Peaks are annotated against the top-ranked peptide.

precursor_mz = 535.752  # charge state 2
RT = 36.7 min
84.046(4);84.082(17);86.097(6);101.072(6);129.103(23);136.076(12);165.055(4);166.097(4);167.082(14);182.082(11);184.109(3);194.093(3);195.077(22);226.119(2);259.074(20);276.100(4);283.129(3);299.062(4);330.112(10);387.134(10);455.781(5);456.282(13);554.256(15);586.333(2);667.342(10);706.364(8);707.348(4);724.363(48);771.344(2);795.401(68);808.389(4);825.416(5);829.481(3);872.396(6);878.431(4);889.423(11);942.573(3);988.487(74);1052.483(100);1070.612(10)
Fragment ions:
182.082  y(1)
283.129  y(2)
554.256  y(4)
667.342  y(5)
724.363  y(6)
795.401  y(7)
276.100  b(2)
889.423  b(8)
259.074  b(2)-NH3
330.112  b(3)-NH3
387.134  b(4)-NH3
771.344  b(7)-NH3
872.396  b(8)-NH3
101.072  a(1)
84.046  imm Q-NH3
86.097  imm L/I
136.076  imm Y
Top candidate: QM(+15.99)AGLRDTY (firm, 99%)
PTMs: oxidation on M2
Formula: C44H71N13O16S
Matched intensity: 43%
Backbone bonds with an ion: 6 of 8
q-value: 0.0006
Observed mass: 1069.489 Da

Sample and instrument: The sample analysed here came from Homo sapiens. Experimental condition: extract: MHC class I immunoprecipitated peptides. The peptides were not produced by a protease digestion step. The spectra were recorded on orbitrap.